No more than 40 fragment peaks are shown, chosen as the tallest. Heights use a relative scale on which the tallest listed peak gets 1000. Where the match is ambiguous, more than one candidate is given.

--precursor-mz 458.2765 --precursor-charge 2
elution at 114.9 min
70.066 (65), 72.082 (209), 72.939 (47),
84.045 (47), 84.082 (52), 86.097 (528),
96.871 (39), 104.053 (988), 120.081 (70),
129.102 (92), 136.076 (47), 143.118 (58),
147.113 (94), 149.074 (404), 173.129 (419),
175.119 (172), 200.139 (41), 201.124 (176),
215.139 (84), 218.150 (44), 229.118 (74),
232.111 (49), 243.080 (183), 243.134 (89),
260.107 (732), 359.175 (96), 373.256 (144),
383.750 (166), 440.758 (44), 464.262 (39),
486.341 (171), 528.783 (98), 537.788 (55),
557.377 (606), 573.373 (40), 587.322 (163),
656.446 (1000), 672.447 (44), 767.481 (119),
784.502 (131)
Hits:
  MQVAIVVR | 99%
Modified residues: none
Calculated monoisotopic mass: 914.5372 Da
Precursor mass error: +1.4 ppm
Explained intensity: 67%
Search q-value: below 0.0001
Precursor neutral mass: 914.538 Da
Residues whose order the peaks leave open: none
Marked peaks: [(656.446, "y6"), (104.053, "immonium M"), (260.107, "b2"), (557.377, "y5"), (86.097, "immonium L/I"), (72.082, "immonium V"), (243.080, "b2-17"), (175.119, "y1"), (486.341, "y4"), (373.256, "y3"), (784.502, "y7"), (767.481, "y7-17"), (359.175, "b3"), (232.111, "a2"), (84.045, "immonium Q-17")]

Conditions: Sample conditions: organism: Synechococcus; treatment: cyanophage infection. Peptides were produced with trypsin as the protease. How were the spectra acquired? On Q Exactive, using HCD.